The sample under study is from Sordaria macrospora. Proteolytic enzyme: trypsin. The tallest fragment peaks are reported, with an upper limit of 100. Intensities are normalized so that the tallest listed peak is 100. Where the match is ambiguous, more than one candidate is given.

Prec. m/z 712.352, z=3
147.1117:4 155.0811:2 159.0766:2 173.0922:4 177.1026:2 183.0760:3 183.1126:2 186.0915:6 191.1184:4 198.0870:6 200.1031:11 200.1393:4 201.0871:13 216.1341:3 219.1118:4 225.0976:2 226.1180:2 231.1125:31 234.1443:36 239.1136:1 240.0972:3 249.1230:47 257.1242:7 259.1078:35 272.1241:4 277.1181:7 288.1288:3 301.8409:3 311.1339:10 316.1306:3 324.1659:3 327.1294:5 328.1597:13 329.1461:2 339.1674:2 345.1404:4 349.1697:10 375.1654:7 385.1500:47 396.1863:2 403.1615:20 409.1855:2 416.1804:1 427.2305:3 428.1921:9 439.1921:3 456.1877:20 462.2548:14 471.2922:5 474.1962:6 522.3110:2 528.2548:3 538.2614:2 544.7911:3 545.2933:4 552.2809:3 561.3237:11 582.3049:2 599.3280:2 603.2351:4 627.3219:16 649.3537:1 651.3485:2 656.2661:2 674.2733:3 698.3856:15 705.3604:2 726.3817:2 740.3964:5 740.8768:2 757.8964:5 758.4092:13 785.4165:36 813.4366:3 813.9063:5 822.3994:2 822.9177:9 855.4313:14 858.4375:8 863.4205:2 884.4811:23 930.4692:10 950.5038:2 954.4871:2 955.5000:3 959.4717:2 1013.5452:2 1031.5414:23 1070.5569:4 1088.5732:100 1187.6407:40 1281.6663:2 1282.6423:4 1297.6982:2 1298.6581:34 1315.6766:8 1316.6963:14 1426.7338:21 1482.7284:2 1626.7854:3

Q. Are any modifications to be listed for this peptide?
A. Modifications to report: none.

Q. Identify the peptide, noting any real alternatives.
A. EFGSAEAQQVGFVSHVLDSK [99%]

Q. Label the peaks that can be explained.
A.
y1	147.1117
internal SA	159.0766
internal AE-28	173.0922
internal AE-18	183.0760
internal AQ	200.1031
internal AE	201.0871
y2-18	216.1341
internal SH	225.0976
y2	234.1443
a2	249.1230
internal QQ	257.1242
b2-18	259.1078
internal AEA	272.1241
b2	277.1181
internal EAQ-18	311.1339
b3-18	316.1306
internal VSH	324.1659
internal AQQ	328.1597
internal EAQ	329.1461
internal GSAE	345.1404
y3	349.1697
b4-18	403.1615
internal AQQV	427.2305
y4	462.2548
b5-18	474.1962
y10^2	544.7911
y5	561.3237
b6-18	603.2351
y12-18^2	649.3537
b7-18	674.2733
y6	698.3856
y14^2	757.8964
y7	785.4165
y15-17^2	813.9063
y8	884.4811
y9-18	1013.5452
y9	1031.5414
y10-18	1070.5569
y10	1088.5732
y11	1187.6407
y12-18	1297.6982
y12-17	1298.6581
y12	1315.6766
y13-17	1426.7338
y15-17	1626.7854

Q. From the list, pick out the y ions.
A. y1, y2, y3, y4, y5, y6, y7, y8, y9, y10, y11, y12 and y14.

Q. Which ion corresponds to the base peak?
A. The identity of the m/z 1088.5732 peak is y10: the last 10 residues (GFVSHVLDSK), charge 1+.

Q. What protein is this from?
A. Uncharacterized protein (SMACR_06561, A0A8S8ZXB7), residues 193 to 212.